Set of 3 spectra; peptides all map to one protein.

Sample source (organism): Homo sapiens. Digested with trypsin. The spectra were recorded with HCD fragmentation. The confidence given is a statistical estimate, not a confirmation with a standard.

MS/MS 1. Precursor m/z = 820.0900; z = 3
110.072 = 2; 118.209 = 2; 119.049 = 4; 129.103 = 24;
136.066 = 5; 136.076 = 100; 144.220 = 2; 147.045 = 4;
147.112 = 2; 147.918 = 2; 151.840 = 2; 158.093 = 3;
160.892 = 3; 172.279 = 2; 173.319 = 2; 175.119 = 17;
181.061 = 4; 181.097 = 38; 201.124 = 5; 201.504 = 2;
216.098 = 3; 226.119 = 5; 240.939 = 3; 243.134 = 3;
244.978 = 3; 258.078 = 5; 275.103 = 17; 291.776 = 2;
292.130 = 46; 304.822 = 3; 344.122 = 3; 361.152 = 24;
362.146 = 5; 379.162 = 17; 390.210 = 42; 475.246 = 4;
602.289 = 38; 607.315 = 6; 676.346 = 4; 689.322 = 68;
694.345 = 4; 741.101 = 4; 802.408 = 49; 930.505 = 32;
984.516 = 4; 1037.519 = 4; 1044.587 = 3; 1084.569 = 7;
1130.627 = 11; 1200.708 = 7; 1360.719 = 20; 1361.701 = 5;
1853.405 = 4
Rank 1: YQSILENHLTESIKLSPDQSR [near certain, 99%]
Fragment matches:
110.072 = 2 H immonium; 118.209 = 2 ?; 119.049 = 4 ?; 129.103 = 24 ?;
136.066 = 5 ?; 136.076 = 100 Y immonium; 144.220 = 2 ?; 147.045 = 4 ?;
147.112 = 2 ?; 147.918 = 2 ?; 151.840 = 2 ?; 158.093 = 3 y1-NH3;
160.892 = 3 ?; 172.279 = 2 ?; 173.319 = 2 ?; 175.119 = 17 y1;
181.061 = 4 ?; 181.097 = 38 ?; 201.124 = 5 SI internal; 201.504 = 2 ?;
216.098 = 3 QS internal; 226.119 = 5 ?; 240.939 = 3 ?; 243.134 = 3 LE internal;
244.978 = 3 ?; 258.078 = 5 ?; 275.103 = 17 b2-NH3; 291.776 = 2 ?;
292.130 = 46 b2; 304.822 = 3 ?; 344.122 = 3 ?; 361.152 = 24 b3-H2O;
362.146 = 5 ?; 379.162 = 17 b3; 390.210 = 42 y3; 475.246 = 4 ?;
602.289 = 38 y5; 607.315 = 6 ?; 676.346 = 4 ?; 689.322 = 68 y6;
694.345 = 4 ?; 741.101 = 4 ?; 802.408 = 49 y7; 930.505 = 32 y8;
984.516 = 4 ?; 1037.519 = 4 ?; 1044.587 = 3 ?; 1084.569 = 7 ?;
1130.627 = 11 y10; 1200.708 = 7 ?; 1360.719 = 20 y12; 1361.701 = 5 ?;
1853.405 = 4 ?

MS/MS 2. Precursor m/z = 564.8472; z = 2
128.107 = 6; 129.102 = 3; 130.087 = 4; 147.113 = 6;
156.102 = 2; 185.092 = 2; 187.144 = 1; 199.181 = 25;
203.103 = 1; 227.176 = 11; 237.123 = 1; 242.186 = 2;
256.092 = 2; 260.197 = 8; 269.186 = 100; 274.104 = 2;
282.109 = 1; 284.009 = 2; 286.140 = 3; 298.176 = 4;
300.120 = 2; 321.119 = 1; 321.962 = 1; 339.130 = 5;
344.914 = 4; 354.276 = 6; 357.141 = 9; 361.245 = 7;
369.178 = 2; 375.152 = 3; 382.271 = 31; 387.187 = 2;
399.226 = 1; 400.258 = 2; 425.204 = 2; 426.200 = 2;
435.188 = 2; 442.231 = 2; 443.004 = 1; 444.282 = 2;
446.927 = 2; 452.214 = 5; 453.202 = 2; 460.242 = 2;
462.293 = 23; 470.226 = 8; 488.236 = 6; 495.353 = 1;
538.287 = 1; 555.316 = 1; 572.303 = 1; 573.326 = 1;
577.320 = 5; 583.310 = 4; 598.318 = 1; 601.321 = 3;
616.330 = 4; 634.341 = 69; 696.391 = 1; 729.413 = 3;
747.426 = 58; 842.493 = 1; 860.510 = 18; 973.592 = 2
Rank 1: (+42.01)-IIILGDTTLK [near certain, 99%]
Fragment matches:
128.107 = 6 a1; 129.102 = 3 y1-H2O; 130.087 = 4 y1-NH3; 147.113 = 6 y1;
156.102 = 2 b1; 185.092 = 2 TT-H2O internal; 187.144 = 1 ?; 199.181 = 25 II-CO internal;
203.103 = 1 TT internal; 227.176 = 11 II internal; 237.123 = 1 ?; 242.186 = 2 y2-H2O;
256.092 = 2 GDT-H2O internal; 260.197 = 8 y2; 269.186 = 100 b2; 274.104 = 2 GDT internal;
282.109 = 1 ?; 284.009 = 2 ?; 286.140 = 3 LGD internal; 298.176 = 4 ?;
300.120 = 2 ?; 321.119 = 1 ?; 321.962 = 1 ?; 339.130 = 5 ?;
344.914 = 4 ?; 354.276 = 6 a3; 357.141 = 9 ?; 361.245 = 7 y3;
369.178 = 2 ?; 375.152 = 3 GDTT internal; 382.271 = 31 b3; 387.187 = 2 LGDT internal;
399.226 = 1 ILGD internal; 400.258 = 2 ?; 425.204 = 2 ?; 426.200 = 2 ?;
435.188 = 2 ?; 442.231 = 2 ?; 443.004 = 1 ?; 444.282 = 2 y4-H2O;
446.927 = 2 ?; 452.214 = 5 ?; 453.202 = 2 ?; 460.242 = 2 ?;
462.293 = 23 y4; 470.226 = 8 ?; 488.236 = 6 ?; 495.353 = 1 b4;
538.287 = 1 ?; 555.316 = 1 ?; 572.303 = 1 ?; 573.326 = 1 ?;
577.320 = 5 y5; 583.310 = 4 ?; 598.318 = 1 ?; 601.321 = 3 ?;
616.330 = 4 y6-H2O; 634.341 = 69 y6; 696.391 = 1 ?; 729.413 = 3 y7-H2O;
747.426 = 58 y7; 842.493 = 1 y8-H2O; 860.510 = 18 y8; 973.592 = 2 y9

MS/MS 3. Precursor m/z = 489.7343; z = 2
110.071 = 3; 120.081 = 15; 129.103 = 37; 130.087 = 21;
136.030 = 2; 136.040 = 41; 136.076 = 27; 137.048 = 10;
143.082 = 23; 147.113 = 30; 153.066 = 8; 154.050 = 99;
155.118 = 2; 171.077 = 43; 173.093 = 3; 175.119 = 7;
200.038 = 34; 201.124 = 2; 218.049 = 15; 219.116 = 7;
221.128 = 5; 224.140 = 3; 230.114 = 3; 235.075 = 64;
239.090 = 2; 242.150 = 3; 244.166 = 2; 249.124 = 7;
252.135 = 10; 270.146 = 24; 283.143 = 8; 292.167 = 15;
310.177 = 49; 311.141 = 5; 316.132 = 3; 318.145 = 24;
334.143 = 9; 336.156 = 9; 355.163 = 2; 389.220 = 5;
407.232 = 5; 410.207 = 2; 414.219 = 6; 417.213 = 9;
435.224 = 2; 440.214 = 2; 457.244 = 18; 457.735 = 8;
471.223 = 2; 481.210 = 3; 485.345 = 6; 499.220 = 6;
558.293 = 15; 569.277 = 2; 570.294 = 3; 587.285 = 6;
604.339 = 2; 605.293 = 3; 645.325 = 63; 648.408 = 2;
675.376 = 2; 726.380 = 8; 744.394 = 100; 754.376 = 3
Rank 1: SM(+15.99)VSTFYK [near certain, 99%]
Fragment matches:
110.071 = 3 ?; 120.081 = 15 F immonium; 129.103 = 37 y1-H2O; 130.087 = 21 y1-NH3;
136.030 = 2 ?; 136.040 = 41 ?; 136.076 = 27 Y immonium; 137.048 = 10 ?;
143.082 = 23 ?; 147.113 = 30 y1; 153.066 = 8 ?; 154.050 = 99 ?;
155.118 = 2 ?; 171.077 = 43 b2-CH4SO; 173.093 = 3 ?; 175.119 = 7 ?;
200.038 = 34 ?; 201.124 = 2 ?; 218.049 = 15 ?; 219.116 = 7 ?;
221.128 = 5 TF-CO internal; 224.140 = 3 ?; 230.114 = 3 ?; 235.075 = 64 b2;
239.090 = 2 ?; 242.150 = 3 ?; 244.166 = 2 ?; 249.124 = 7 TF internal;
252.135 = 10 ?; 270.146 = 24 b3-CH4SO; 283.143 = 8 FY-CO internal; 292.167 = 15 y2-H2O;
310.177 = 49 y2; 311.141 = 5 FY internal; 316.132 = 3 b3-H2O; 318.145 = 24 STF-H2O internal;
334.143 = 9 b3; 336.156 = 9 STF internal; 355.163 = 2 ?; 389.220 = 5 ?;
407.232 = 5 ?; 410.207 = 2 ?; 414.219 = 6 ?; 417.213 = 9 ?;
435.224 = 2 VSTF internal; 440.214 = 2 y3-NH3; 457.244 = 18 y3; 457.735 = 8 precursor-CH4SO^2;
471.223 = 2 ?; 481.210 = 3 ?; 485.345 = 6 ?; 499.220 = 6 STFY internal;
558.293 = 15 y4; 569.277 = 2 ?; 570.294 = 3 ?; 587.285 = 6 ?;
604.339 = 2 ?; 605.293 = 3 b6-CH4SO; 645.325 = 63 y5; 648.408 = 2 ?;
675.376 = 2 ?; 726.380 = 8 y6-H2O; 744.394 = 100 y6; 754.376 = 3 ?

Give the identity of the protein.
Ras-related protein Rab-7b (RAB7B, Q96AH8).

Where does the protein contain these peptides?
IIILGDTTLK (49-58), SMVSTFYK (72-79), YQSILENHLTESIKLSPDQSR (175-195).

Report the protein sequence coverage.
covered=39; length=199 residues; coverage=20%